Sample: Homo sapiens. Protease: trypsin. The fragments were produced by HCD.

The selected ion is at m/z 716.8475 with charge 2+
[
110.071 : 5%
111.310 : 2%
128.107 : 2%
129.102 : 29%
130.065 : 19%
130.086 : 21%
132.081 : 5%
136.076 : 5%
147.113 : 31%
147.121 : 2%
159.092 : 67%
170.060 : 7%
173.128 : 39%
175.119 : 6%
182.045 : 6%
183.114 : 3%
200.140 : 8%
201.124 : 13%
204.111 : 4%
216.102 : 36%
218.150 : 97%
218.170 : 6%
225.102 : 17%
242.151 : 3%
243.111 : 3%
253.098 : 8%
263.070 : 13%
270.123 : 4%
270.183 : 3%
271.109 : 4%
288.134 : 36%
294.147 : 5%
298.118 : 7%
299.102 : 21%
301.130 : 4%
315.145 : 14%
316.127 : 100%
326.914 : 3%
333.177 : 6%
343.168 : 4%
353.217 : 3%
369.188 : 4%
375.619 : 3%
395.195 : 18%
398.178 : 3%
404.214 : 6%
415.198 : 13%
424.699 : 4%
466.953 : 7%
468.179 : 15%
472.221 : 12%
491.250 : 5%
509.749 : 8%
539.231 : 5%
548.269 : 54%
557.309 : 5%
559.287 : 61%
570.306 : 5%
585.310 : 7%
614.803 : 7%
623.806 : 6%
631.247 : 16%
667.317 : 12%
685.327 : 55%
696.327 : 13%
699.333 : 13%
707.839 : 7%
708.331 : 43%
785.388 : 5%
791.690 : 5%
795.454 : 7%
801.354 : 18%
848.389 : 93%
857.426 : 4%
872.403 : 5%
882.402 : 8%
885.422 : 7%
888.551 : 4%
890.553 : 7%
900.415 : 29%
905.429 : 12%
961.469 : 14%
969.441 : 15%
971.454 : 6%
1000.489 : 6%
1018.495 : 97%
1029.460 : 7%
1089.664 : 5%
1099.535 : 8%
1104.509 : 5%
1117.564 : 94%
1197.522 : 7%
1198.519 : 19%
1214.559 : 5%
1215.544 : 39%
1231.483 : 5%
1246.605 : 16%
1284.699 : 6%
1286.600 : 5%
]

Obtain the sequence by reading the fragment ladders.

The precursor appears at m/z 716.8475 with charge 2+; its neutral mass is 1431.680 Da.

y series, C-terminal end first, starting from the mass of water plus a proton (19.018):
y1 147.113: +128.095 = K
y2 218.150: +71.037 = A
y3 333.177: +115.027 = D
y4 404.214: +71.037 = A
y5 491.250: +87.036 = S
y6 548.269: +57.019 = G
y7 685.327: +137.058 = H
y8 848.389: +163.062 = Y
y9 961.469: +113.080 = L/I
y10 1018.495: +57.026 = G
y11 1117.564: +99.069 = V
y12 1246.605: +129.041 = perhaps E
Final y -> MH+: 186.08 = W

b series, N-terminal residue first, counted from a proton (1.007):
b2 316.127: +315.120 = tentatively E + W, order unknown
b3 415.198: +99.071 = V
b4 472.221: +57.023 = G
b? 885.422: +413.201 = a stretch of undetermined residues
b? 1215.544: +330.122 = a stretch of undetermined residues
Remainder from the last b ion to MH+ minus water: 199.13 = tentatively A + K, order unknown

Partial sequence: W[gap 129.041]VGLYHGSADAK. L = Leu or Ile.

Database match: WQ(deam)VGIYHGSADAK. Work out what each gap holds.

- Q(deam): calculated 129.043, observed 129.041
The peptide's calculated mass is 1431.678 Da.

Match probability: 99%
Annotated peaks:
m/z 147.11: y1
m/z 218.15: y2
m/z 333.18: y3
m/z 404.21: y4
m/z 491.25: y5
m/z 548.27: y6
m/z 685.33: y7
m/z 343.17: y7++
m/z 848.39: y8
m/z 424.70: y8++
m/z 961.47: y9
m/z 1018.50: y10
m/z 509.75: y10++
m/z 1117.56: y11
m/z 559.29: y11++
m/z 1246.61: y12
m/z 623.81: y12++
m/z 316.13: b2
m/z 415.20: b3
m/z 472.22: b4
m/z 885.42: b7
m/z 1215.54: b11
m/z 129.10: y1-H2O
m/z 130.09: y1-NH3
m/z 200.14: y2-H2O
m/z 201.12: y2-NH3
m/z 667.32: y7-H2O
m/z 1000.49: y10-H2O
m/z 614.80: y12-H2O++
m/z 298.12: b2-H2O
m/z 299.10: b2-NH3
m/z 1197.52: b11-H2O
m/z 1198.52: b11-NH3
m/z 288.13: a2
m/z 857.43: a7
m/z 707.84: precursor-H2O++
m/z 708.33: precursor-NH3++
m/z 270.18: internal VGI
m/z 301.13: internal YH
m/z 110.07: Imm-H
m/z 136.08: Imm-Y
m/z 159.09: Imm-W